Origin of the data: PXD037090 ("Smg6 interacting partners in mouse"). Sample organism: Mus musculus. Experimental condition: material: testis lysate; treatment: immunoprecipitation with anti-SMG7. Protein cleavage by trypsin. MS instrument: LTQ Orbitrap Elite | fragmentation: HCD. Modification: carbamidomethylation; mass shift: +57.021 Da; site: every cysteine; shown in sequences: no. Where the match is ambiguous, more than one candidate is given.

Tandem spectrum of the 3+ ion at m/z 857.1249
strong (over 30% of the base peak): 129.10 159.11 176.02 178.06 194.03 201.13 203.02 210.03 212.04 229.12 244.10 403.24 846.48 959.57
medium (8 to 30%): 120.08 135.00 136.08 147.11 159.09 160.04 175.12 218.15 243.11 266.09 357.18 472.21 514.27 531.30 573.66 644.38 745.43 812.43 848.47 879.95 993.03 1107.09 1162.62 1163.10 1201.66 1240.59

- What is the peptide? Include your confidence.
  VEQDLWNHAFKNQITTLQGQAK [90%]

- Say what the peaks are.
  y1 147.11
y2 218.15
y4 403.24
y5 531.30
y6 644.38
y7 745.43
y8 846.48
y9 959.57
y11 1201.66
y17(2+) 993.03
y19(2+) 1107.09
b2 229.12
b3 357.18
b4 472.21
b10 1240.59
y1-H2O 129.10
y5-NH3 514.27
y20-NH3(2+) 1162.62
a2 201.13
internal-NQ 243.11
internal-QD 244.10
F immonium 120.08
W immonium 159.09

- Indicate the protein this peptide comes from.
  Nonsense-mediated mRNA decay factor SMG7 (Smg7, Q5RJH6), residues 56 to 77.

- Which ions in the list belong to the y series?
  y1, y2, y4, y5, y6, y7, y8, y9, y11, y17 and y19.

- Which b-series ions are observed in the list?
  b2, b3, b4 and b10.